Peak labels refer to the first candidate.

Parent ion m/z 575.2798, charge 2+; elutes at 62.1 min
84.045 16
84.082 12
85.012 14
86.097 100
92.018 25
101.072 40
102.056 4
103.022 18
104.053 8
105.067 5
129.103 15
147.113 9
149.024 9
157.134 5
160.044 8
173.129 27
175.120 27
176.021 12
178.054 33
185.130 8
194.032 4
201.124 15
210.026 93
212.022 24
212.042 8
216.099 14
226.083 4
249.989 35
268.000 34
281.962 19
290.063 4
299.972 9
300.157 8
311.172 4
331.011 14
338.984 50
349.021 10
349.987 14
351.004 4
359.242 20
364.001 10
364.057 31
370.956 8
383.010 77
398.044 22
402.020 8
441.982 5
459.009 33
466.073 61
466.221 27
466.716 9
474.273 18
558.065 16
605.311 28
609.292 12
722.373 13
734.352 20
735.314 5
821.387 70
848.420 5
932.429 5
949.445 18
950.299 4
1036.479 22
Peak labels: y1 at 175.120 | y3 at 359.242 | y4 at 474.273 | y5 at 605.311 | y6 at 734.352 | y7 at 821.387 | y8 at 949.445 | y9 at 1036.479 | b2 at 201.124 | y8-H2O(2+) at 466.221 | y8-NH3(2+) at 466.716 | b3-H2O at 311.172 | a2 at 173.129 | int. DAL at 300.157 | Imm-E-H2O at 84.045 | Imm-L/I at 86.097 | Imm-Q at 101.072 | Imm-E at 102.056 | Imm-M at 104.053
Possible peptides:
#1 LSQSEMDALR (0.99)
Modifications: none | Precursor mass error: -3.9 ppm | Cleavages seen: 8 of 9 | Stretches of unproven order: A8-L9

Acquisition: Proteins were digested with trypsin. Acquired on Q Exactive.